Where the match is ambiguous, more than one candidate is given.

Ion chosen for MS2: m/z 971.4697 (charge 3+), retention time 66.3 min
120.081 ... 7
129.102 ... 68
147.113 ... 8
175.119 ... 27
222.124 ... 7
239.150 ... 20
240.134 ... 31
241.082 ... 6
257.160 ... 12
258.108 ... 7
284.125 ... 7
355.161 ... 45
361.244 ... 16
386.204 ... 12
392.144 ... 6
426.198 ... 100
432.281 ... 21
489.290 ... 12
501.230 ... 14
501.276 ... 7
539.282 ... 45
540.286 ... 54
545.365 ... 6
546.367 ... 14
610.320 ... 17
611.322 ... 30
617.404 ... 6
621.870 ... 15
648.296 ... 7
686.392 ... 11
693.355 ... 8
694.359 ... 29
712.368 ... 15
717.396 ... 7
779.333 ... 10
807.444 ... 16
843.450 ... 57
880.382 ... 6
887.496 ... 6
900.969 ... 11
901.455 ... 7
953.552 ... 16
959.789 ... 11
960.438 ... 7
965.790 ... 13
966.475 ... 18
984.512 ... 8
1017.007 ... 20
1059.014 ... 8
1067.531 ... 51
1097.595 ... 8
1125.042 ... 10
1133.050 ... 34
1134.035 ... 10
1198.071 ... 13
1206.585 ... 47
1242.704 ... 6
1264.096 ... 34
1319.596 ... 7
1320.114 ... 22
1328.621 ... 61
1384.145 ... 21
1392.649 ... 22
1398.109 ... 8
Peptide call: KQEDFMTTMDANEEKINAVVETGRR
Match probability: 99%
Modified residues: none
Formula: C120H198N36O44S2
Calculated mass: 2911.3804 Da
Error: +2.4 ppm
Bond coverage: 17 of 24
Protein: Spectrin beta chain, non-erythrocytic 1 (SPTBN1, Q01082)
Taxon: Homo sapiens
Precursor neutral mass: 2911.387 Da
Order not fixed by the main ion series: A11-E13, K15-I16, A18-V19, V20-E21, T22-R24
Peaks accounted for:
120.081 ... 7 <b2-H2O++>
129.102 ... 68 <?>
147.113 ... 8 <?>
175.119 ... 27 <y1+>
222.124 ... 7 <?>
239.150 ... 20 <b2-H2O+>
240.134 ... 31 <b2-NH3+>
241.082 ... 6 <?>
257.160 ... 12 <b2+>
258.108 ... 7 <QE internal>
284.125 ... 7 <?>
355.161 ... 45 <?>
361.244 ... 16 <?>
386.204 ... 12 <b3+>
392.144 ... 6 <EDF internal>
426.198 ... 100 <?>
432.281 ... 21 <?>
489.290 ... 12 <y4+>
501.230 ... 14 <b4+>
501.276 ... 7 <y9++>
539.282 ... 45 <?>
540.286 ... 54 <?>
545.365 ... 6 <?>
546.367 ... 14 <?>
610.320 ... 17 <?>
611.322 ... 30 <?>
617.404 ... 6 <?>
621.870 ... 15 <y11++>
648.296 ... 7 <b5+>
686.392 ... 11 <y12++>
693.355 ... 8 <?>
694.359 ... 29 <?>
712.368 ... 15 <?>
717.396 ... 7 <y6+>
779.333 ... 10 <b6+>
807.444 ... 16 <?>
843.450 ... 57 <y15++>
880.382 ... 6 <b7+>
887.496 ... 6 <y8+>
900.969 ... 11 <y16++>
901.455 ... 7 <?>
953.552 ... 16 <?>
959.789 ... 11 <?>
960.438 ... 7 <?>
965.790 ... 13 <parent-NH3+++>
966.475 ... 18 <y17++>
984.512 ... 8 <y9-NH3+>
1017.007 ... 20 <y18++>
1059.014 ... 8 <y19-NH3++>
1067.531 ... 51 <y19++>
1097.595 ... 8 <y10-NH3+>
1125.042 ... 10 <?>
1133.050 ... 34 <y20++>
1134.035 ... 10 <?>
1198.071 ... 13 <y21-NH3++>
1206.585 ... 47 <y21++>
1242.704 ... 6 <?>
1264.096 ... 34 <y22++>
1319.596 ... 7 <?>
1320.114 ... 22 <y23-NH3++>
1328.621 ... 61 <y23++>
1384.145 ... 21 <y24-NH3++>
1392.649 ... 22 <y24++>
1398.109 ... 8 <?>

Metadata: The biological source of the sample is Homo sapiens. Experimental condition: clinical group: histologically normal; time: adult; material: spinal cord; extract: basic reversed-phase peptide fractionation; method: basic reversed-phase fractionation, LTQ Orbitrap Elite; fraction: 07. Proteolytic enzyme: trypsin. MS/MS fragmentation: HCD.